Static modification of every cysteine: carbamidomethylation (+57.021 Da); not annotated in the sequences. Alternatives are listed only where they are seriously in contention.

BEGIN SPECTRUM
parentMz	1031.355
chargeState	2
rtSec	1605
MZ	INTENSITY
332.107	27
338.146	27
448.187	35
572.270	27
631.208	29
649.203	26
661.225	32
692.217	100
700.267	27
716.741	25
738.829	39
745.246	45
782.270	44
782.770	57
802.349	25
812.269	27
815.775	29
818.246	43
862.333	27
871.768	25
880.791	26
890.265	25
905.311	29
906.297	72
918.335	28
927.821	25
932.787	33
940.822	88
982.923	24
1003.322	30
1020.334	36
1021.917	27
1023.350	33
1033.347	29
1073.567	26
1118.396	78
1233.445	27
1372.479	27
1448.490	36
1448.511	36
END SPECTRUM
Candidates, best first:
1. HCECSTDEVNSEDMDAY - likely, 80%
Precursor neutral mass: 2060.695 Da
Assignments:
b7 890.27
b9 1118.40
b12 1448.51
b13^2 782.27
b15^2 905.31
b16^2 940.82
y7-H2O 812.27
b13^2 isotope 782.77

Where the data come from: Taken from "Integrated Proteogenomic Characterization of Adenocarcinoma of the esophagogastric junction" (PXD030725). Biological source: Homo sapiens. Sample details: material: esophagogastric junction tissue. Enzymatic digestion was performed using trypsin. Spectra from autoflex.